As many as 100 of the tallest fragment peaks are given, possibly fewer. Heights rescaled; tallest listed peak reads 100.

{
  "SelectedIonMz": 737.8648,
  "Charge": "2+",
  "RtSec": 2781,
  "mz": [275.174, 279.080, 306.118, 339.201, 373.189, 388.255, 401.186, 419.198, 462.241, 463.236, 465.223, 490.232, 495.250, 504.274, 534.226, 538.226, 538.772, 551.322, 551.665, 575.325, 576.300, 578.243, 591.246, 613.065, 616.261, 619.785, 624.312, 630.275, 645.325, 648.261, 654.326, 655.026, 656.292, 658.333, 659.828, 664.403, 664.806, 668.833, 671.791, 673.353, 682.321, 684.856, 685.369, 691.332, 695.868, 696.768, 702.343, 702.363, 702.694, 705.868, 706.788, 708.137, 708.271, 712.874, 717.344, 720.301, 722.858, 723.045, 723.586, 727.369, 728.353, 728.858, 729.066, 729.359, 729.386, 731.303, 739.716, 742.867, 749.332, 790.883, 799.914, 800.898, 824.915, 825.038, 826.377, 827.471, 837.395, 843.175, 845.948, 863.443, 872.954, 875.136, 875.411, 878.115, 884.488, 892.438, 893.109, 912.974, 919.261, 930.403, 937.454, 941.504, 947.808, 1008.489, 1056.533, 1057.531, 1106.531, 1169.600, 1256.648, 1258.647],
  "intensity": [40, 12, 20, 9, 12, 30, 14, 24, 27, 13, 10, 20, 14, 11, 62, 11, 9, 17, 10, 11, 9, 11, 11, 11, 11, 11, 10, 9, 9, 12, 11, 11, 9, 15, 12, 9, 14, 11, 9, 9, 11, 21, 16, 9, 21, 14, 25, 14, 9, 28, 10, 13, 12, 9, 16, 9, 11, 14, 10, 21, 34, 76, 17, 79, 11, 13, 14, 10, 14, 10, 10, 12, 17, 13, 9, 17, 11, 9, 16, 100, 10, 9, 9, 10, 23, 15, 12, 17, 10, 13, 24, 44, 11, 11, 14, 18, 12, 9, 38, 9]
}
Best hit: AM[+15.9949]SLDGGYLYIAGK (very strong)
Modified residues: oxidation on M2
Theoretical neutral mass: 1473.7174 Da
Precursor mass error: -1.6 ppm
Bonds covered: 11 of 13
From protein: Serotransferrin (TF, Q29443)
Location: 410-423
Protein's organism: Bos taurus
Precursor neutral mass: 1473.715 Da
Residues whose order the peaks leave open: A12-K14
Matched peaks: 275.174 [y(3)], 306.118 [b(3)], 388.255 [y(4)], 401.186 [b(4)-H2O], 419.198 [b(4)], 534.226 [b(5)], 551.322 [y(5)], 576.300 [y(11)-H2O++], 591.246 [b(6)], 648.261 [b(7)], 664.403 [y(6)], 702.343 [y(13)++], 705.868 [precursor-CH4SO++], 728.858 [precursor-H2O++], 729.359 [precursor-NH3++], 827.471 [y(7)], 884.488 [y(8)], 941.504 [y(9)], 1056.533 [y(10)], 1057.531 [y(10) isotope], 1169.600 [y(11)], 1256.648 [y(12)]

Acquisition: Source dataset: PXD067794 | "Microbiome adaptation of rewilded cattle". Species sampled: Bos taurus. Sample conditions: material: feces; setting: rewilded free-ranging herd, forest and coastal foraging; extract: microbial cell protein, in-gel tryptic digest. Protease: trypsin. The data come from timsTOF Pro.